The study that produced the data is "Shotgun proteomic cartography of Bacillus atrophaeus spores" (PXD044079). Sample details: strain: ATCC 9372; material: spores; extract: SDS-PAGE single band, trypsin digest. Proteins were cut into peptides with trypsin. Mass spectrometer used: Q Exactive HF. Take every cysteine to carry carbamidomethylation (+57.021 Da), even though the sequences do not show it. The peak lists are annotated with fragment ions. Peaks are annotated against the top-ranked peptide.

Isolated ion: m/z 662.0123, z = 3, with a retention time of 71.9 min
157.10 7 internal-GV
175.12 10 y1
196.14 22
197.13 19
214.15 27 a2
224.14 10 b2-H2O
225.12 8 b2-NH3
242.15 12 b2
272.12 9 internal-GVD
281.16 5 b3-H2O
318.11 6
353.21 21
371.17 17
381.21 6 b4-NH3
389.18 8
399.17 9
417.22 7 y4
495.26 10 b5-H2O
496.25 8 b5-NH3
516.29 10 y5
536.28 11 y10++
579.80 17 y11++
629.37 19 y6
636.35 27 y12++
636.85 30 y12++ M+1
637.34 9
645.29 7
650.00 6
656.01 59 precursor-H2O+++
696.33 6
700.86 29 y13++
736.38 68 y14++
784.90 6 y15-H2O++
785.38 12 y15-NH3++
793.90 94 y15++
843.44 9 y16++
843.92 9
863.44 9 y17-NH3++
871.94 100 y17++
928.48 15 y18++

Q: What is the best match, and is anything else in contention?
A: QLGVDAELSGRNDIVANGR [confident, 99%]

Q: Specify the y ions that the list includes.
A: y1, y4, y5, y6, y10, y11, y12, y13, y14, y15, y16, y17 and y18.

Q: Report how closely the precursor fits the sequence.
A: Referenced to the computed m/z of 662.0117, the error is +0.9 ppm.

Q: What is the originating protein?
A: lipoate--protein ligase (BATR1942_02735, A0ABM5LUJ0), residues 112 to 130.

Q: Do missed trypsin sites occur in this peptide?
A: The count is 1, after R11.